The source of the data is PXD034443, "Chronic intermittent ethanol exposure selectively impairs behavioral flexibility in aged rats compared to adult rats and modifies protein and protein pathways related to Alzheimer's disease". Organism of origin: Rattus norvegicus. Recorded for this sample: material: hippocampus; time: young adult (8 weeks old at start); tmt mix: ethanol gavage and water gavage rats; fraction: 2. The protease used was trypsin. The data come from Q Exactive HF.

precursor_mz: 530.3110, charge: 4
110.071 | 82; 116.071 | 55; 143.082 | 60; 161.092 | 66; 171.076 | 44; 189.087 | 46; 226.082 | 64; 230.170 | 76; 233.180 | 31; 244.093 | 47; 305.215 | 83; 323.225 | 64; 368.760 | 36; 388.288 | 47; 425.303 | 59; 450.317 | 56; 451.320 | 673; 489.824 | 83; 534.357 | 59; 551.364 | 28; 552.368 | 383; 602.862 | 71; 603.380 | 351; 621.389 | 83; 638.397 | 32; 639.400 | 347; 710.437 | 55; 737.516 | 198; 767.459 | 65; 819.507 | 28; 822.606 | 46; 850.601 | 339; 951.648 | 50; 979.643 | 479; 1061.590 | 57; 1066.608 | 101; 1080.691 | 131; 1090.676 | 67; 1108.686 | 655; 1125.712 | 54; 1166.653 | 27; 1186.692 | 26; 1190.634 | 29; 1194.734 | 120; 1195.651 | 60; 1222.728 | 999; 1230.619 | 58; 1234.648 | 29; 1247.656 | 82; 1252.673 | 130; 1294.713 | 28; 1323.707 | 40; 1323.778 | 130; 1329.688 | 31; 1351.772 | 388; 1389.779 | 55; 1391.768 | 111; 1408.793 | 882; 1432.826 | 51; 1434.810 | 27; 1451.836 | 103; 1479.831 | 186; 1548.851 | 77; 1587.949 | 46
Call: [TMTpro]-K[TMTpro]LEENEGASTK[TMTpro], probability 0.99
Modifications: a TMTpro tag on the N-terminus, a TMTpro tag on K1 and a TMTpro tag on K11
Error: -0.0 ppm
Bond coverage: 10 of 10
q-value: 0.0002
Protein match: SUMO-activating enzyme subunit 2 (Uba2, B1WC32)
Organism: Rattus norvegicus
Precursor neutral mass: 2117.215 Da
Peak labels: 161.092 is int. ST-CO; 171.076 is int. ST-H2O; 189.087 is int. ST; 226.082 is int. EN-H2O; 244.093 is int. EN; 305.215 is cleaved tag; 451.320 is y1+; 534.357 is y2-H2O+; 552.368 is y2+; 602.862 is b5-H2O++; 621.389 is y3-H2O+; 639.400 is y3+; 710.437 is y4+; 737.516 is b1+; 767.459 is y5+; 822.606 is a2+; 850.601 is b2+; 951.648 is a3+; 979.643 is b3+; 1080.691 is a4+; 1090.676 is b4-H2O+; 1108.686 is b4+; 1194.734 is a5+; 1222.728 is b5+; 1323.778 is a6+; 1351.772 is b6+; 1391.768 is b7-NH3+; 1408.793 is b7+; 1451.836 is a8+; 1479.831 is b8+; 1548.851 is b9-H2O+